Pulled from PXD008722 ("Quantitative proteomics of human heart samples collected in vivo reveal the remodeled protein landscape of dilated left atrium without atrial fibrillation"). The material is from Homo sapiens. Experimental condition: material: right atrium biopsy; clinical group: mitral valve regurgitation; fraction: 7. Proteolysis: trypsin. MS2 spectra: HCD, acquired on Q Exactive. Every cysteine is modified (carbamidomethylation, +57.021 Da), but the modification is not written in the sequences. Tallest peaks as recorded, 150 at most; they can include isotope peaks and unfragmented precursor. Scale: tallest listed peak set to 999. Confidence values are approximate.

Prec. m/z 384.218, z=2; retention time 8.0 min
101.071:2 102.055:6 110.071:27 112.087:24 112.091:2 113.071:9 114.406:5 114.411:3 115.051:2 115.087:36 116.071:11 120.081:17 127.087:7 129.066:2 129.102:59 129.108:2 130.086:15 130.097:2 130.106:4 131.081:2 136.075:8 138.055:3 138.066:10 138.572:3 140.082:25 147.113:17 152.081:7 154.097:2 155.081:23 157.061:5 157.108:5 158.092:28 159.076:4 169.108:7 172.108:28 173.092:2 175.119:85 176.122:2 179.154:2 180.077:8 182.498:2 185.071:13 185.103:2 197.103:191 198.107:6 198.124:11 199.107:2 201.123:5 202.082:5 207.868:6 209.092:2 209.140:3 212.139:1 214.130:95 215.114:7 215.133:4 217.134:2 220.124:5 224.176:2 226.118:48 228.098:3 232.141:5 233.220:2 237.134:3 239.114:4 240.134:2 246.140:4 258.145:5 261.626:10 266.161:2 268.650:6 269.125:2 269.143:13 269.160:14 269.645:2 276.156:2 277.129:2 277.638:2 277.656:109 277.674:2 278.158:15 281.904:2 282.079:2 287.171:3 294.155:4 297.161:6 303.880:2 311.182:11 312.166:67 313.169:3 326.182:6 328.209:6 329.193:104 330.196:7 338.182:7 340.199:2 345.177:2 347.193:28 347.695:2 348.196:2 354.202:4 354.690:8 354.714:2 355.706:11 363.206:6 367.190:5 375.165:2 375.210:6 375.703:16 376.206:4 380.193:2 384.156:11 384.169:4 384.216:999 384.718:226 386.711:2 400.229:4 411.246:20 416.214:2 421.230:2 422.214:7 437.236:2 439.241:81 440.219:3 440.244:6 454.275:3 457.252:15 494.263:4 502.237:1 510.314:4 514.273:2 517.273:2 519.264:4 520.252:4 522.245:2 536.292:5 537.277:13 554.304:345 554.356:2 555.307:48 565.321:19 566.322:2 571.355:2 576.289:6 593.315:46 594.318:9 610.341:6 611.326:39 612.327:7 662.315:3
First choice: RGPQPGR
Certainty: 99%
Elemental formula: C31H54N14O9
Calculated mass: 766.4198 Da
Intensity explained: 83%
Bond coverage: 6 of 6
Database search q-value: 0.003
Neutral mass: 766.421 Da
Stretches of unproven order: none
Annotated peaks: 101.071 = immonium Q; 112.087 = immonium R-17; 127.087 = internal GP-28; 155.081 = internal GP; 157.108 = y(1)-18; 158.092 = y(1)-17; 175.119 = y(1); 176.122 = y(1) 13C; 197.103 = b(2)-17; 198.107 = b(2)-17 13C; 198.124 = internal PQ-28; 214.130 = b(2); 215.114 = y(2)-17; 215.133 = b(2) 13C; 220.124 = b(4)(2+); 226.118 = internal PQ; 232.141 = y(2); 268.650 = b(5)(2+); 269.143 = y(5)-17(2+); 269.645 = y(5)-17(2+) 13C; 277.656 = y(5)(2+); 278.158 = y(5)(2+) 13C; 294.155 = b(3)-17; 297.161 = b(6)(2+); 311.182 = b(3); 312.166 = y(3)-17; 313.169 = y(3)-17 13C; 329.193 = y(3); 330.196 = y(3) 13C; 375.210 = prec-18(2+); 375.703 = prec-17(2+); 376.206 = prec-17(2+) 13C; 380.193 = internal GPQP; 384.216 = prec(2+); 384.718 = prec(2+) 13C; 411.246 = a(4); 421.230 = b(4)-18; 422.214 = b(4)-17; 439.241 = b(4); 440.244 = b(4) 13C; 457.252 = y(4); 519.264 = b(5)-17; 536.292 = b(5); 537.277 = y(5)-17; 554.304 = y(5); 555.307 = y(5) 13C; 565.321 = a(6); 566.322 = a(6) 13C; 576.289 = b(6)-17; 593.315 = b(6); 594.318 = b(6) 13C; 611.326 = y(6); 612.327 = y(6) 13C